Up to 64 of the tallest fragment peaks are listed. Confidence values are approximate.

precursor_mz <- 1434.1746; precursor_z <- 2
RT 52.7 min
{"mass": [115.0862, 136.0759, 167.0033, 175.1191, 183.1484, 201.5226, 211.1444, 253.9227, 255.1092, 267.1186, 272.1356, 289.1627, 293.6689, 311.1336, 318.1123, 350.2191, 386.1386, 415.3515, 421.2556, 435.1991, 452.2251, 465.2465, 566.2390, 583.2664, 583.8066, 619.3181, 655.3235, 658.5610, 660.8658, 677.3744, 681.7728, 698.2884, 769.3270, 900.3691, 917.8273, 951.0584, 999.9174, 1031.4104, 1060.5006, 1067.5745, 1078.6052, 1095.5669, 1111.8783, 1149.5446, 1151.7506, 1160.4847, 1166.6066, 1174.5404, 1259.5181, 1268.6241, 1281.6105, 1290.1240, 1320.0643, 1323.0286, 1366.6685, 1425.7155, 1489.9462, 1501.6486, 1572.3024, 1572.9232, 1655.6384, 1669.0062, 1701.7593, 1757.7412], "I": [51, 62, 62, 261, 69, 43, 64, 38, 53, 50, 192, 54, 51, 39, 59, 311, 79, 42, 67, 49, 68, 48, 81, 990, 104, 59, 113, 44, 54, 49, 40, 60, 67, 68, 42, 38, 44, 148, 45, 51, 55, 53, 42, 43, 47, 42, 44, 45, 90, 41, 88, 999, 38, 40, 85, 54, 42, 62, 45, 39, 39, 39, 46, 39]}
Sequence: [Acetyl]-MDPLRAQQLAAELEVEMMADMYNR (confidence 0.99)
Mods: acetylation on the N-terminus
Explained intensity: 64%
Backbone bonds with an ion: 15 of 23
Neutral mass: 2866.335 Da
Order taken from the database: M1-D2, L4-R5, A6-L9, A11-E12, L13-E14, V15-E16
Marked peaks:
136.08	imm(Y)
175.12	y1
183.15	int PL-28
211.14	int PL
272.14	y2-17
289.16	y2
318.11	int MAD
386.14	b3
435.20	y3-17
452.23	y3
566.24	y4-17
583.27	y4
655.32	b5
698.29	y5
769.33	y6
900.37	y7
1031.41	y8
1095.57	b9
1166.61	b10
1259.52	y10
1281.61	y22-17^2
1290.12	y22^2
1366.67	b12
1501.65	y12

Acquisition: Source organism: Homo sapiens. Conditions of this sample: clinical group: histologically normal; time: fetal; material: ovary; extract: basic reversed-phase peptide fractionation; method: basic reversed-phase fractionation, LTQ Orbitrap Velos; fraction: 20. Proteins were subjected to digestion with trypsin. The peptide ions were fragmented by HCD.